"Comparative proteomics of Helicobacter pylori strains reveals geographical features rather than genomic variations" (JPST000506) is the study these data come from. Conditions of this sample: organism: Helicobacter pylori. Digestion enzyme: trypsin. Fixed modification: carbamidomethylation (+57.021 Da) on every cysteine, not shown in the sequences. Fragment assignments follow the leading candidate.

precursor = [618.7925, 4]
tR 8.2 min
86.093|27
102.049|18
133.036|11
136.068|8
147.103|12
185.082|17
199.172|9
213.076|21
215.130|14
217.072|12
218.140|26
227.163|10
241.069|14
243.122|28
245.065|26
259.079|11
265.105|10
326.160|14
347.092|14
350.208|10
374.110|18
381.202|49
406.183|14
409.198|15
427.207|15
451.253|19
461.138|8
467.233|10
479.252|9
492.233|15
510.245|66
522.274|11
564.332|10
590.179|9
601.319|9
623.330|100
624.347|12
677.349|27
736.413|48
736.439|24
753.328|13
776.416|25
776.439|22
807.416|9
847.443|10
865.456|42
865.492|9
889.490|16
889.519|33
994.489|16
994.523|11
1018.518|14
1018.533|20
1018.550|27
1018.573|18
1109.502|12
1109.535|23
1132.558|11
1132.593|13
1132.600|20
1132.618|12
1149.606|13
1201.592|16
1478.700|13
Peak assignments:
623.33  y5
677.35  b6
736.41  y6
776.44  b7
847.44  y7-H2O
865.46  y7
889.52  b8
994.52  y8
1018.55  b9
1109.54  y9
1132.60  b10
1478.70  b13
Best match: DPLTIHVLENCADEELLEYAK (confidence 0.99)
PTMs: only the fixed ones; Calculated mass: 2471.1890 Da; Share of listed intensity explained: 31%; Bond coverage: 10 of 20; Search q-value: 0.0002; Protein: Multifunctional fusion protein (rpoB, A0A387K382)